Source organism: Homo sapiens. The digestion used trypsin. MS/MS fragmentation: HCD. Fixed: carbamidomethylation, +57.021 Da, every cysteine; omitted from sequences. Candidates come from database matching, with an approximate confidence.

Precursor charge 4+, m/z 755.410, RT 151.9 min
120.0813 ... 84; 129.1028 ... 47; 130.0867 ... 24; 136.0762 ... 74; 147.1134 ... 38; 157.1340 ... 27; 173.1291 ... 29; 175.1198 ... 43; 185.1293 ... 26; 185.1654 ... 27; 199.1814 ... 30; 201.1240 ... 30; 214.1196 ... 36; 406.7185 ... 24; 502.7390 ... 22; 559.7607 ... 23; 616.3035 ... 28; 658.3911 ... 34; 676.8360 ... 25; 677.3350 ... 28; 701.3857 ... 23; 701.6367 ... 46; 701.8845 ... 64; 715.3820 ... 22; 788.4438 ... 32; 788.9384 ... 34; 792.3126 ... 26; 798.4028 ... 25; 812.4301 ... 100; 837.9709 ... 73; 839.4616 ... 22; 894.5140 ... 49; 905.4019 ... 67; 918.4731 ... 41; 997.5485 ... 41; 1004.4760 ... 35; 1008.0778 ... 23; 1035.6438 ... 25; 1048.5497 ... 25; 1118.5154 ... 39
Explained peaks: y7 (812.4301) | imm Y (136.0762) | y15(2+) (837.9709) | b8 (905.4019) | y16(2+) (894.5140) | y1 (175.1198) | y9 (997.5485) | b10 (1118.5154) | internal VN (214.1196) | b9 (1004.4760) | y14(2+) iso1 (788.9384) | y14(2+) (788.4438) | internal LS (201.1240) | internal LS-28 (173.1291) | b7 (792.3126) | y7(2+) (406.7185) | y18(2+) (1008.0778) | y6 (715.3820)
First choice: [Acetyl]-DSGYPETLVNLIVLSQHLGKPPEVTNR
Confidence in the match: 90%
PTMs: acetylation on the N-terminus
Molecular formula: C134H216N36O43
Intensity explained: 51%
Source protein: Coatomer subunit epsilon (COPE, O14579)
Position in protein: 246-272
Species: Homo sapiens
Order not shown by the fragments: D1-T7, L14-L18, G19-K20, P22-N26